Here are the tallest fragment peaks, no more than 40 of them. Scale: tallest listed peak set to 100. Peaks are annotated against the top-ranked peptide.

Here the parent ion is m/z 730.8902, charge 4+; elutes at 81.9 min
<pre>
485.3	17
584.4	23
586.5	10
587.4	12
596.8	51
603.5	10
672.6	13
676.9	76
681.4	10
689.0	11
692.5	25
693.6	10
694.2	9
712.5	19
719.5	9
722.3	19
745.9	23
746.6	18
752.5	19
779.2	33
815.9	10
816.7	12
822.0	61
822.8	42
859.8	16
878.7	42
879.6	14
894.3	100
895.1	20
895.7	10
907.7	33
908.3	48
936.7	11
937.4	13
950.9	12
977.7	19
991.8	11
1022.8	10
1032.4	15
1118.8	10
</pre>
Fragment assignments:
m/z 894.3: y16++
m/z 596.8: y16+++
m/z 950.9: y17++
m/z 745.9: y20+++
m/z 779.2: y21+++
m/z 822.0: y22+++
m/z 859.8: y23+++
m/z 878.7: y24+++
m/z 907.7: y25+++
m/z 936.7: y26+++
m/z 587.4: b6+
m/z 692.5: b14-H2O++
Peptide call: LSSGIEVTAYIPGIGHNLQEHSMVLVR (0.99)
Molecular formula: C129H210N36O39S | Mass error: +1.4 ppm | Bond coverage: 9 of 26 | Organism: Cutibacterium granulosum | Measured neutral mass: 2919.532 Da

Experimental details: The biological material was derived from Cutibacterium granulosum DSM 20700. Digestion of the proteins employed trypsin. Precursors were fragmented using CID; instrument: Orbitrap Fusion Lumos. Fragment masses are of low resolution, good to about 0.5 m/z.